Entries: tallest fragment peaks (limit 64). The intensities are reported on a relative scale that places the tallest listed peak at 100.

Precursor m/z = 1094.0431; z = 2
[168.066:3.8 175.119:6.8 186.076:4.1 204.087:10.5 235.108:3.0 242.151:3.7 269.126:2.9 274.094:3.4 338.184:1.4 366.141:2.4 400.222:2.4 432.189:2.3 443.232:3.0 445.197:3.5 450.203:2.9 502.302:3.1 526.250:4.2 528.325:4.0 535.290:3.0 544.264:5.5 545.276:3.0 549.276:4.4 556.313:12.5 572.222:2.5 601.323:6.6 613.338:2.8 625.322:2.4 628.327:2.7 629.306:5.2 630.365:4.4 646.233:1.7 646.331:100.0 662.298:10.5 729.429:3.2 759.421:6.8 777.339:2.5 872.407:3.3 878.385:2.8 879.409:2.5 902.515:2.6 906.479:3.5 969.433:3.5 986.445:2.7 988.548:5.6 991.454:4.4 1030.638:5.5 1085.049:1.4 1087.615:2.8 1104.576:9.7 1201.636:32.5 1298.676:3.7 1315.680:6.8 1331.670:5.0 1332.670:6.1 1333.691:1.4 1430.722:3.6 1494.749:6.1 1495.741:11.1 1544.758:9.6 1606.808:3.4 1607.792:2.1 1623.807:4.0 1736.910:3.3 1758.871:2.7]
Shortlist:
#1 VSLEDVNDNPPTFIPPNYR | confident, 99%
Formula: C98H147N25O32 | Calculated mass: 2186.0644 Da | Intensity explained: 62% | Backbone bonds with an ion: 13 of 18 | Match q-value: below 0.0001 | Source protein: Protocadherin Fat 1 (FAT1, Q14517) | Taxon: Homo sapiens | Order taken from the database: V1-E4, P11-T12, P16-N17
Assigned peaks:
175.119  y1
338.184  y2
443.232  int PPTF
445.197  int SLED
526.250  b5-H2O
544.264  b5
549.276  y4
556.313  int PPTFI
601.323  y10++
625.322  b6-H2O
629.306  y5-NH3
646.331  y5
759.421  y6
872.407  b8
906.479  y7
969.433  b9-NH3
986.445  b9
1085.049  precursor-H2O++
1104.576  y9
1201.636  y10
1298.676  y11-NH3
1315.680  y11
1430.722  y12
1544.758  y13
1758.871  y15

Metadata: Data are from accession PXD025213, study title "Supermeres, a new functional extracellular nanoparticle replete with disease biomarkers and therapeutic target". The sample is from Homo sapiens. Ultracentrifugation and iodixanol gradient isolation, RIPA lysis, SDS-PAGE gel run-in, in-gel trypsin digestion, C18 nanoLC 180 min gradient, Q Exactive Plus data-dependent MS/MS. Digestion enzyme: trypsin. The peptide ions were fragmented by HCD; the mass spectrometer was Q Exactive Plus.